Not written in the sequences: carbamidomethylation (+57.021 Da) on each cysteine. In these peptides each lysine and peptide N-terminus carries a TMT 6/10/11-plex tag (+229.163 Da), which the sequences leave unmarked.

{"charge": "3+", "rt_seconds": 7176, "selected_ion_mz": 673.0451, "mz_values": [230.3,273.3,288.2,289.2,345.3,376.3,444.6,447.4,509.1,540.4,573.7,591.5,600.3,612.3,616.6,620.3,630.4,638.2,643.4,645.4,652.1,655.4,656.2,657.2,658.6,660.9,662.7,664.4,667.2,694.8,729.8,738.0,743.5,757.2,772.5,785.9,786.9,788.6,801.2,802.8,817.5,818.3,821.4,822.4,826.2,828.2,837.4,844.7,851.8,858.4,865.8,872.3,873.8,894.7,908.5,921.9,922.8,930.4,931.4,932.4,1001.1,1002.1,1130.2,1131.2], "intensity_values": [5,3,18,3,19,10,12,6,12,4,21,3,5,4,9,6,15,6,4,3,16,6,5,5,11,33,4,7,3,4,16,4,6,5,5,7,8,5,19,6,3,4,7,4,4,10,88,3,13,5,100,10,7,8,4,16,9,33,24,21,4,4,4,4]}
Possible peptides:
* DPTSLEEEIKEIR (near certain, 99%)
PTMs: only the fixed ones
Mass error: -0.5 ppm
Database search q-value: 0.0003
From protein: Glycerol-3-phosphate acyltransferase 4 (GPAT4, Q86UL3)
Stretches of unproven order: I9-K10
Interpreted peaks: 865.8 is b11++, 837.4 is y12++, 573.7 is y7++, 345.3 is b1+, 801.2 is b10++, 288.2 is y2+, 921.9 is b12++, 630.4 is b4+, 444.6 is y5++, 509.1 is y6++, 828.2 is y12-H2O++, 872.3 is b6+, 743.5 is b5+, 788.6 is y11++, 738.0 is y10++, 612.3 is b4-H2O+

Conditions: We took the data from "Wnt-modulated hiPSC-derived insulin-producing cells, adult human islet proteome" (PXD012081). The sample comes from Homo sapiens. Sample details: run type: fraction series; material: hiPSC-derived pancreatic endocrine cells and adult pancreatic islets (mixed in TMT pool); extract: basic pH reversed-phase peptide fraction. Protein cleavage by trypsin. Tandem mass spectra were obtained on Orbitrap Fusion by means of CID fragmentation. MS2 resolution: low (0.5 m/z tolerance).